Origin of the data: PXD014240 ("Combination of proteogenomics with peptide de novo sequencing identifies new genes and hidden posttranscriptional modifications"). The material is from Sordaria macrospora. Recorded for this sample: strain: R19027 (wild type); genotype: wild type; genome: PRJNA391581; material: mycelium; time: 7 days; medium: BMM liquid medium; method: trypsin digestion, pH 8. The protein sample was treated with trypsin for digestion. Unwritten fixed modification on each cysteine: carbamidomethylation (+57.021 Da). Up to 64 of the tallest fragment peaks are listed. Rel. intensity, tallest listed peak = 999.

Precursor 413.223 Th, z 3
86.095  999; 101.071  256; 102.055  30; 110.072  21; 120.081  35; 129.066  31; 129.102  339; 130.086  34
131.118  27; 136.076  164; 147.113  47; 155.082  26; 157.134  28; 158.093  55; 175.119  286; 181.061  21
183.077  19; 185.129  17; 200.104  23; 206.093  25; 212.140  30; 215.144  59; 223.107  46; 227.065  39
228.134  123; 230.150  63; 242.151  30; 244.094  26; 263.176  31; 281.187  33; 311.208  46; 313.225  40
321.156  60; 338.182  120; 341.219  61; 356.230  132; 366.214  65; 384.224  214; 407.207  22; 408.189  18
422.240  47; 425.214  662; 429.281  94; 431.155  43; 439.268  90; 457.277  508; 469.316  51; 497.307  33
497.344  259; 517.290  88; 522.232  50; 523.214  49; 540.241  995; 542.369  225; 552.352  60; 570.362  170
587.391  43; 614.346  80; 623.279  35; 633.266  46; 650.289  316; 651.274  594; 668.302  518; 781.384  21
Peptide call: TKGGLLQDSYR
Assignment confidence: 98%
Modifications: none
Calculated monoisotopic mass: 1236.6463 Da
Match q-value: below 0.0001
Precursor neutral mass: 1236.647 Da
Order not shown by the fragments: T1-K2, G3-L5
Identified fragments:
* 175.119 = y1
* 338.182 = y2
* 425.214 = y3
* 540.241 = y4
* 668.302 = y5
* 781.384 = y6
* 230.150 = b2
* 457.277 = b5
* 570.362 = b6
* 158.093 = y1-17
* 321.156 = y2-17
* 407.207 = y3-18
* 408.189 = y3-17
* 522.232 = y4-18
* 523.214 = y4-17
* 650.289 = y5-18
* 651.274 = y5-17
* 212.140 = b2-18
* 439.268 = b5-18
* 552.352 = b6-18
* 429.281 = a5
* 542.369 = a6
* 228.134 = GGL internal
* 242.151 = LQ internal
* 244.094 = QD internal
* 341.219 = GGLL internal
* 356.230 = KGGL internal
* 86.095 = imm. L/I
* 101.071 = imm. Q
* 136.076 = imm. Y